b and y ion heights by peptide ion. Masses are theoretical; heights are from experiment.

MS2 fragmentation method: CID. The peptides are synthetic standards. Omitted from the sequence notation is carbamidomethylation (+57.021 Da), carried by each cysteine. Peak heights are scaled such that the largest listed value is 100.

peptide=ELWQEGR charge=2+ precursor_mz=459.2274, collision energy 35
175.119 | 3% = y1
232.140 | 53% = y2
243.134 | 12% = b2
245.124 | 2% = y4++
338.164 | 84% = y5++
361.183 | 100% = y3
394.706 | 2% = y6++
429.213 | 6% = b3
489.242 | 74% = y4
557.272 | 3% = b4
675.321 | 42% = y5
686.314 | 2% = b5

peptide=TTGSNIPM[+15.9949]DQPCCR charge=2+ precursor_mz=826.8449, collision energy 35
461.199 | 1% = b5
495.180 | 1% = y3
540.207 | 6% = y8++
574.283 | 17% = b6
592.233 | 27% = y4
697.286 | 1% = y11++
720.292 | 10% = y5
725.797 | 6% = y12++
818.371 | 2% = b8
835.319 | 2% = y6
933.398 | 6% = b9
982.354 | 1% = y7
1061.457 | 12% = b10
1079.407 | 100% = y8
1192.491 | 4% = y9

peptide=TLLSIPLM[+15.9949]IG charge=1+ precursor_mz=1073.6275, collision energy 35
336.159 | 2% = y3
528.339 | 2% = b5
546.296 | 100% = y5
659.380 | 5% = y6
746.412 | 5% = y7
859.496 | 5% = y8
885.511 | 4% = b8
998.595 | 7% = b9

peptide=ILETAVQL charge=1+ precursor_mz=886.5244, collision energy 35
356.218 | 4% = b3
359.229 | 3% = y3
430.266 | 1% = y4
457.266 | 2% = b4
528.303 | 30% = b5
531.314 | 7% = y5
627.371 | 100% = b6
660.356 | 4% = y6
755.430 | 74% = b7

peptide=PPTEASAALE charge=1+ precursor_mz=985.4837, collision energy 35
296.160 | 1% = b3
425.203 | 13% = b4
496.240 | 5% = b5
583.272 | 6% = b6
654.309 | 22% = b7
725.346 | 44% = b8
838.430 | 100% = b9

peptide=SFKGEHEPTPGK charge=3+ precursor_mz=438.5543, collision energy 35
147.113 | 3% = y1
204.134 | 2% = y2
235.108 | 10% = b2
250.147 | 11% = y5++
275.137 | 8% = b5++
301.187 | 35% = y3
343.666 | 36% = b6++
383.198 | 6% = y7++
402.235 | 3% = y4
408.188 | 100% = b7++
420.224 | 1% = b4
456.714 | 1% = b8++
476.230 | 21% = y9++
499.287 | 64% = y5
507.238 | 5% = b9++
540.278 | 52% = y10++
549.267 | 4% = b5
584.275 | 18% = b11++
613.812 | 3% = y11++
628.330 | 6% = y6
686.326 | 17% = b6
815.368 | 6% = b7

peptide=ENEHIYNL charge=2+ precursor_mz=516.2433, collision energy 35
244.093 | 2% = b2
246.145 | 40% = y2
393.674 | 3% = b6++
409.208 | 16% = y3
450.696 | 100% = b7++
510.194 | 2% = b4
522.292 | 1% = y4
623.278 | 20% = b5
659.351 | 2% = y5
786.342 | 52% = b6
788.394 | 5% = y6
900.385 | 33% = b7
902.437 | 8% = y7

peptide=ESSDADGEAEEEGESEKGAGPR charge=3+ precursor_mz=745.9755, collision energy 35
401.214 | 21% = y8++
457.252 | 1% = y5
490.178 | 1% = b5
494.246 | 7% = y10++
558.768 | 6% = y11++
623.289 | 13% = y12++
662.226 | 2% = b7
687.810 | 20% = y13++
714.389 | 3% = y7
723.329 | 57% = y14++
787.850 | 12% = y15++
816.361 | 85% = y16++
873.874 | 100% = y17++
909.393 | 29% = y18++
966.906 | 9% = y19++
1010.422 | 17% = y20++

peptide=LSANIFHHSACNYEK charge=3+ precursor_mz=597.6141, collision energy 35
201.123 | 4% = b2
386.203 | 3% = b4
436.184 | 1% = y7++
439.219 | 1% = y3
460.741 | 2% = b8++
499.287 | 3% = b5
504.257 | 9% = b9++
539.775 | 3% = b10++
553.262 | 2% = y4
573.243 | 11% = y9++
646.777 | 30% = y10++
676.812 | 2% = b12++
703.320 | 14% = y11++
713.292 | 3% = y5
758.344 | 3% = b13++
760.341 | 30% = y12++
783.415 | 2% = b7
784.329 | 4% = y6
795.860 | 100% = y13++
822.865 | 14% = b14++
839.376 | 74% = y14++
871.361 | 4% = y7
1008.420 | 4% = y8

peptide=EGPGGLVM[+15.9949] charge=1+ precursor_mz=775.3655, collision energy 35
265.122 | 14% = y2
378.206 | 8% = y3
435.227 | 11% = y4
511.251 | 31% = b6
589.301 | 92% = y6
610.320 | 100% = b7
646.323 | 3% = y7

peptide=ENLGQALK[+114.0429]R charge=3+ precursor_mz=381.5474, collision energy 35
175.119 | 3% = y1
209.132 | 9% = y2++
244.093 | 1% = b2
265.674 | 12% = y3++
301.193 | 35% = y4++
357.177 | 7% = b3
365.222 | 6% = y5++
393.733 | 100% = y6++
417.257 | 5% = y2
450.275 | 21% = y7++
507.296 | 2% = y8++
530.341 | 2% = y3
601.378 | 4% = y4

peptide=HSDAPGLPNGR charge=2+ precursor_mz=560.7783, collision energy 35
225.098 | 18% = b2
340.125 | 18% = b3
411.162 | 44% = b4
443.236 | 29% = y4
613.342 | 6% = y6
678.321 | 18% = b7
710.394 | 100% = y7
781.432 | 53% = y8
896.458 | 50% = y9
983.490 | 32% = y10

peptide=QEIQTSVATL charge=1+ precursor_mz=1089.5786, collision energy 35
371.193 | 18% = b3
490.287 | 2% = y5
499.251 | 14% = b4
591.335 | 9% = y6
600.299 | 25% = b5
687.331 | 19% = b6
719.393 | 25% = y7
786.399 | 96% = b7
832.477 | 16% = y8
857.436 | 100% = b8
958.484 | 98% = b9